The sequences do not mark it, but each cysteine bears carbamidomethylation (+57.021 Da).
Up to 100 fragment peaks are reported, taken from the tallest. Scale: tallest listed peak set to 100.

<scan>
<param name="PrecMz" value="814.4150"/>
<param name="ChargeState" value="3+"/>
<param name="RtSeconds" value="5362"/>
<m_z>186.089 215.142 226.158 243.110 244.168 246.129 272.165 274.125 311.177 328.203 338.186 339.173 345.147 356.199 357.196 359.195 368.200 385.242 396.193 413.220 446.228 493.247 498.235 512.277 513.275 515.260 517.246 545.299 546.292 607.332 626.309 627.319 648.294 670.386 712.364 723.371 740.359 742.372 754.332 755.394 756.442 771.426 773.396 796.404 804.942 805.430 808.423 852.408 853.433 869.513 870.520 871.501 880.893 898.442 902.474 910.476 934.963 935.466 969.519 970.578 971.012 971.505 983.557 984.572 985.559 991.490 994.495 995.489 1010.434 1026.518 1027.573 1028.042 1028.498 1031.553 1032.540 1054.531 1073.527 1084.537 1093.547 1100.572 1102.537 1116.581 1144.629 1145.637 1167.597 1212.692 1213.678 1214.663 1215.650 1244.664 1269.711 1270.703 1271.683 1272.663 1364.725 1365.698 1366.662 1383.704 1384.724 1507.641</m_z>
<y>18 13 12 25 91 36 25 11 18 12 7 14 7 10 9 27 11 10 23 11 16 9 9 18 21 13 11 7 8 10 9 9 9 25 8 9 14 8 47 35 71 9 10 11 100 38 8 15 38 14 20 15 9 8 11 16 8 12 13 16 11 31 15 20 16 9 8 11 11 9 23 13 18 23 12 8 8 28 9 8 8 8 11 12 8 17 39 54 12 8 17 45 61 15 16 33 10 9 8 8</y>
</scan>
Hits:
  CIWLNSQFREEEITLYPDK	55%
  anything else	45%
Fragment ions: a2 246.129 | b2 274.125 | y3 359.195 | y15++ 934.963 | y15++ 13C 935.466 | y16++ 991.490 | y17++ 1084.537

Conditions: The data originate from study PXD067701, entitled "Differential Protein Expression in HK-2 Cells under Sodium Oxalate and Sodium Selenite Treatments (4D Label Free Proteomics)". The specimen is from Homo sapiens. Conditions of this sample: strain: HK-2; material: cells. Protein digestion was performed with trypsin. Acquisition: HCD on Q Exactive.